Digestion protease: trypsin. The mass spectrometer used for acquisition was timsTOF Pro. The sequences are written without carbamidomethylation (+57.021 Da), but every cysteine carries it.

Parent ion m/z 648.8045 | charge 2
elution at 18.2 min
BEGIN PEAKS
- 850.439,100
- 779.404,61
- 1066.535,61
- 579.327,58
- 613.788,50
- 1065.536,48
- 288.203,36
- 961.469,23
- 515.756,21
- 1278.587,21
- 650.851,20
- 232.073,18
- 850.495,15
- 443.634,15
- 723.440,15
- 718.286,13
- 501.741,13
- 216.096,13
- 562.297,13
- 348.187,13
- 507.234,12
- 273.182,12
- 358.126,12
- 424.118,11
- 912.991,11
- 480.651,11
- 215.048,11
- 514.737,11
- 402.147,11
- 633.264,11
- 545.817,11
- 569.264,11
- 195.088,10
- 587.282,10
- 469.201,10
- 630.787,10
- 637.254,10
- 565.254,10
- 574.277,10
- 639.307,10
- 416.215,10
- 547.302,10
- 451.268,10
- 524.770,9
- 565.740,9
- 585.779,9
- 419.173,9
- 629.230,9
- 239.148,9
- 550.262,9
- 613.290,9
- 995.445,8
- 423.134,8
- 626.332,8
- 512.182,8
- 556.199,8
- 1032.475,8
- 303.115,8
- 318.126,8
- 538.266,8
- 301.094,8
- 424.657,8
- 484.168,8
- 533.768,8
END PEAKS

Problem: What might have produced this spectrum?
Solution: ACSQAEAQYLR (confident)

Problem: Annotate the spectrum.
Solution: 232.073: b2 | 288.203: y2 | 301.094: b3-H2O | 451.268: y3 | 562.297: y4-NH3 | 579.327: y4 | 613.290: y10(2+) | 629.230: b6-H2O | 718.286: b7 | 779.404: y6 | 850.439: y7 | 961.469: y8-NH3 | 1065.536: y9 | 1066.535: y9 iso1